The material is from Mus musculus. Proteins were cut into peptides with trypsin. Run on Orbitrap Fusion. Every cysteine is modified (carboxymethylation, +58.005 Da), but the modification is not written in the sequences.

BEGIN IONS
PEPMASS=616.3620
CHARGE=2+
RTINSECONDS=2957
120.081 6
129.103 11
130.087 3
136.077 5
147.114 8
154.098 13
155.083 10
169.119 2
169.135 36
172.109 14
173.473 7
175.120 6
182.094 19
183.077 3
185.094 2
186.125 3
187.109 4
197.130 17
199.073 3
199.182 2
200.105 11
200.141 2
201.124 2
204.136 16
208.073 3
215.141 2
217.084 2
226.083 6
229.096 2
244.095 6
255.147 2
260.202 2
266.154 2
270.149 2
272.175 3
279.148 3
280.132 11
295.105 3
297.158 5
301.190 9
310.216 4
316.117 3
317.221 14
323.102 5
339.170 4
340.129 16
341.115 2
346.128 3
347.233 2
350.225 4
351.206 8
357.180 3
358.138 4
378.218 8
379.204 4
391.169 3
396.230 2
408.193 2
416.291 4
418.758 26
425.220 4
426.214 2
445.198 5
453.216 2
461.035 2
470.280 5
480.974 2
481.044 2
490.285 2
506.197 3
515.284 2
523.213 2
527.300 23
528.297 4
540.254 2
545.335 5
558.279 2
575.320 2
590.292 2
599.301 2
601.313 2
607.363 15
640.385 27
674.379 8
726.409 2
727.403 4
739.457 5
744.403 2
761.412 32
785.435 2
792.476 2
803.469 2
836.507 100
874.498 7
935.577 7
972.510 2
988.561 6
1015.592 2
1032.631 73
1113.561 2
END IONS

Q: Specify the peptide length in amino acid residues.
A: Number of residues: 12.

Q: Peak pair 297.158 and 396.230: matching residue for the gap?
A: Here the gap is 99.072, a match for valine (V) with its residue mass of 99.068.

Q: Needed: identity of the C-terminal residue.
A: Arginine [R].

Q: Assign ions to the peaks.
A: 155.083 int(GP), 169.135 int(PV-CO), 172.109 a2, 175.120 y1, 182.094 b2-H2O, 183.077 b2-NH3, 197.130 int(PV), 200.105 b2, 255.147 y2-NH3, 272.175 y2, 279.148 b3-H2O, 280.132 b3-NH3, 297.158 b3, 310.216 int(PVL), 378.218 b4-H2O, 379.204 b4-NH3, 396.230 b4, 418.758 y8²⁺, 470.280 y4, 527.300 y5, 575.320 b6-NH3, 607.363 precursor-H2O²⁺, 640.385 y6, 739.457 y7, 836.507 y8, 935.577 y9, 1015.592 y10-NH3, 1032.631 y10

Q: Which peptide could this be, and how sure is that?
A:
#1 QAPVPVLGPTPR: high

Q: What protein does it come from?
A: Phosphatidylinositol 3,4,5-trisphosphate 5-phosphatase 1 (Inpp5d, Q9ES52), residues 1076 to 1087.